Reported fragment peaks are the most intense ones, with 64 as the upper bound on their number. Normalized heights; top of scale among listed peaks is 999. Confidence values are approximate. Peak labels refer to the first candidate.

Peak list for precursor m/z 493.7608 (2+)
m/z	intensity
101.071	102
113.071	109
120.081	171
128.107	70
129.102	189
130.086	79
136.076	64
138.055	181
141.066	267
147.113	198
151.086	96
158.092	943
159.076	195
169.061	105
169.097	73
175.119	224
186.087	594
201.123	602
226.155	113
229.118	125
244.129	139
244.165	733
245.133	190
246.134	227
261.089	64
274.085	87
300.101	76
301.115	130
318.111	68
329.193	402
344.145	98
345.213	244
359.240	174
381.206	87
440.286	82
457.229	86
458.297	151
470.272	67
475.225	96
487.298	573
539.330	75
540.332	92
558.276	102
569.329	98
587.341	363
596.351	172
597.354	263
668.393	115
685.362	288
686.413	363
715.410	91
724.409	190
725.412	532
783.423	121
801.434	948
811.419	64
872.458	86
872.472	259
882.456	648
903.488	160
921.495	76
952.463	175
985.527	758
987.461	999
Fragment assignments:
| m/z | ion |
|---|---|
| 801.434 | y7 |
| 158.092 | a2 |
| 244.165 | y2 |
| 186.087 | b2 |
| 686.413 | y6 |
| 587.341 | y5 |
| 872.472 | y8 |
| 345.213 | y3 |
| 147.113 | y1 |
| 129.102 | y1-H2O |
| 458.297 | y4 |
| 301.115 | b3 |
| 783.423 | y7-H2O |
| 668.393 | y6-H2O |
| 226.155 | y2-H2O |
| 169.061 | b2-NH3 |
| 569.329 | y5-H2O |
| 344.145 | int. DVE |
| 457.229 | int. DVEL |
| 440.286 | y4-H2O |
| 130.086 | y1-NH3 |
Potential peptides:
- NADVELTPK - 0.99
Modified residues: none
Elemental formula: C42H71N11O16
Calculated mass: 985.5080 Da
Error: -1.0 ppm
Share of listed intensity explained: 39%
Cleavages seen: 8 of 8
Neutral mass: 985.507 Da
Order taken from the database: none

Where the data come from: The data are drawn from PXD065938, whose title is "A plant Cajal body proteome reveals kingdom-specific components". The sample was prepared from Nicotiana benthamiana. Recorded for this sample: material: leaf nuclear fractions and isolated Cajal bodies; extract: fluorescence-activated sorted nuclei and particles, crosslink reversed; method: label-free, Orbitrap Exploris 480, top20 HCD; pooled peak list. The peptides come from proteins digested with trypsin. Fragment m/z values are singly charged equivalents where a charge could be assigned, and as recorded otherwise.